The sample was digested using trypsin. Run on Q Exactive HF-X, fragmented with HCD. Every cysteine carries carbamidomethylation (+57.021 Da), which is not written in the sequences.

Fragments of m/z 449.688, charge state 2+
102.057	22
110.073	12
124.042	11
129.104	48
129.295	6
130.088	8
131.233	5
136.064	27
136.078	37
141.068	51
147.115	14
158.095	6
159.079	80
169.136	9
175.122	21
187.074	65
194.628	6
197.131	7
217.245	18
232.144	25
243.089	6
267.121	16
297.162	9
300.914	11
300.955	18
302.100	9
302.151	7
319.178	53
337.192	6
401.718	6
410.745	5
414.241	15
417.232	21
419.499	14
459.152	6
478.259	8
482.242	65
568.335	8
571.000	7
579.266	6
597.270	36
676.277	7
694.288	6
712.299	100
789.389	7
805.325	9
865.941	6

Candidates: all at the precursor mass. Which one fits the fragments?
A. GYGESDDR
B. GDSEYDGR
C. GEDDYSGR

C
Match counts for b and y ions: 1 for A, 2 for B and 8 for C.

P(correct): 99%
Peak identities: [(102.06, "imm(E)"), (136.08, "imm(Y)"), (158.10, "y1-NH3"), (159.08, "a2"), (175.12, "y1"), (187.07, "b2"), (232.14, "y2"), (302.10, "b3"), (302.15, "y3-NH3"), (319.18, "y3"), (482.24, "y4"), (579.27, "y5-H2O"), (597.27, "y5"), (694.29, "y6-H2O"), (712.30, "y6")]